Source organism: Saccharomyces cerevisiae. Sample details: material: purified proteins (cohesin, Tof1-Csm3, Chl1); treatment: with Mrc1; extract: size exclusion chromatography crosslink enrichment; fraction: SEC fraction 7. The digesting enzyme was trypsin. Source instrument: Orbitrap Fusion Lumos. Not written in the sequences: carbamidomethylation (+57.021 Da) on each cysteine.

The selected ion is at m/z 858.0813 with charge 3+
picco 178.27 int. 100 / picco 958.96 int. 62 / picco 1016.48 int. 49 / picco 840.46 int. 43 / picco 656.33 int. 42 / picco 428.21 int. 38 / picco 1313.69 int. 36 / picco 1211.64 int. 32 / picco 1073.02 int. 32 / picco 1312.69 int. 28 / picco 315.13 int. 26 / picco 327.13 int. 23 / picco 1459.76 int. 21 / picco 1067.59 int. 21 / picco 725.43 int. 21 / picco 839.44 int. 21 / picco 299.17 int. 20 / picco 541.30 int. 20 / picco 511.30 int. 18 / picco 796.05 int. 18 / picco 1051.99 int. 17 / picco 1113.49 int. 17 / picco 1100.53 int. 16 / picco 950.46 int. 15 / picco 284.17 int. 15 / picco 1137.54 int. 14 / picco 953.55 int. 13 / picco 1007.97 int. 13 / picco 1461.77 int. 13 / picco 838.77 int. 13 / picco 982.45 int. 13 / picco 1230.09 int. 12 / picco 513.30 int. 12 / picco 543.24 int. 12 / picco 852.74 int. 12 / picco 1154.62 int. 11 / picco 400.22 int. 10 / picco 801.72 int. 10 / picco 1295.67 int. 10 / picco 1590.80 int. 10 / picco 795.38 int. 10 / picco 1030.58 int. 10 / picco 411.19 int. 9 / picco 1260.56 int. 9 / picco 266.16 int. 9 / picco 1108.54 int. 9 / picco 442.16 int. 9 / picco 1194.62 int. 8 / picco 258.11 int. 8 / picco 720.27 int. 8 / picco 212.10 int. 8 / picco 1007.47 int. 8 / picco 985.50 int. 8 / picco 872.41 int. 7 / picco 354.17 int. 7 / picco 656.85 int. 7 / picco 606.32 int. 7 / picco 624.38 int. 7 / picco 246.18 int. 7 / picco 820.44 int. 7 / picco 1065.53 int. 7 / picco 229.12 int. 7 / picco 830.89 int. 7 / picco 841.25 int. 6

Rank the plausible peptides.
IGQEIDPNDMFTGSNIDTLNIHK
P(correct): 0.99
Runners-up: none found

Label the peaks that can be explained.
m/z 284.17: y2
m/z 511.30: y4
m/z 624.38: y5
m/z 725.43: y6
m/z 840.46: y7
m/z 953.55: y8
m/z 1067.59: y9
m/z 1154.62: y10
m/z 1211.64: y11
m/z 606.32: y11++
m/z 1312.69: y12
m/z 656.85: y12++
m/z 1459.76: y13
m/z 1590.80: y14
m/z 958.96: y17++
m/z 1016.48: y18++
m/z 1073.02: y19++
m/z 1137.54: y20++
m/z 1230.09: y22++
m/z 299.17: b3
m/z 428.21: b4
m/z 541.30: b5
m/z 656.33: b6
m/z 982.45: b9
m/z 1113.49: b10
m/z 1260.56: b11
m/z 266.16: y2-H2O
m/z 1194.62: y11-NH3
m/z 1295.67: y12-NH3
m/z 950.46: y17-NH3++
m/z 1007.47: y18-H2O++
m/z 1007.97: y18-NH3++
m/z 411.19: b4-NH3
m/z 400.22: a4
m/z 513.30: a5
m/z 212.10: internal PN
m/z 229.12: internal ID
m/z 258.11: internal QE
m/z 315.13: internal GQE
m/z 327.13: internal DPN
m/z 442.16: internal DPND
m/z 1313.69: y12 isotope

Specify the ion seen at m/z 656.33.
Identity of m/z 656.33: b6 - the first 6 residues (IGQEID), charge 1+.

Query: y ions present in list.
y2, y4, y5, y6, y7, y8, y9, y10, y11, y12, y13, y14, y17, y18, y19, y20 and y22.